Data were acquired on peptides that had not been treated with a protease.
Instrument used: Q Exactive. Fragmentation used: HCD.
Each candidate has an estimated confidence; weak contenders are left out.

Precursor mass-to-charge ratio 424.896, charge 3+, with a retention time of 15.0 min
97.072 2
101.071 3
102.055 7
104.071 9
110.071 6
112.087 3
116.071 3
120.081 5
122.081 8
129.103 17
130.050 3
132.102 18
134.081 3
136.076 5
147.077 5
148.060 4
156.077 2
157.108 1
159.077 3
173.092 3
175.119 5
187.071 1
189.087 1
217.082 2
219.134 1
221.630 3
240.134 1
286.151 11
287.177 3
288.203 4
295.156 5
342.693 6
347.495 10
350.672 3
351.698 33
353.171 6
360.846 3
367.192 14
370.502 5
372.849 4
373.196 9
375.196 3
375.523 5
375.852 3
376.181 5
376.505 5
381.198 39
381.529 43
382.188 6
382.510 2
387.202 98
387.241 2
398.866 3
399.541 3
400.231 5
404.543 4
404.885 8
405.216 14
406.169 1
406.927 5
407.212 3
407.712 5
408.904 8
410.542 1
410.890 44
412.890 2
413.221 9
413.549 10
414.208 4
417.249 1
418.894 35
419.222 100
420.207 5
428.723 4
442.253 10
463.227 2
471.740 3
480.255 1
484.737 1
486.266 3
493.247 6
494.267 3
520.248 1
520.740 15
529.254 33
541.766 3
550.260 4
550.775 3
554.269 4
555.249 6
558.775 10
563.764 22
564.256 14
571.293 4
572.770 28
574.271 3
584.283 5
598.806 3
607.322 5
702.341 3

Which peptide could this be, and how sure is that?
REREERERL
Match probability: 98%
Not ruled out: none in contention

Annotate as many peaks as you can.
y1 at 132.102, y2 at 288.203, y3 at 417.249, y4++ at 287.177, y5++ at 351.698, y7++ at 494.267, b2 at 286.151, b3 at 442.253, b3++ at 221.630, b4 at 571.293, b5++ at 350.672, b6++ at 428.723, b7++ at 493.247, y5-H2O++ at 342.693, y6-H2O++ at 407.212, b4-NH3 at 554.269, b6-NH3++ at 420.207, precursor-H2O+++ at 418.894, precursor-NH3+++ at 419.222, imm E at 102.055, imm R-NH3 at 112.087

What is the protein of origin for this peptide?
Capping protein-inhibiting regulator of actin dynamics (CRACD, Q6ZU35), residues 306 to 314 (shared; other genes: 1).

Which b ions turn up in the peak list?
b2, b3, b4, b5, b6 and b7.

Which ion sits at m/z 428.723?
The signal at m/z 428.723 is annotated b6++: the first 6 residues (REREER), charge 2+.

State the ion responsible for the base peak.
That's precursor-NH3+++ at m/z 419.222, in other words the whole peptide after loss of ammonia.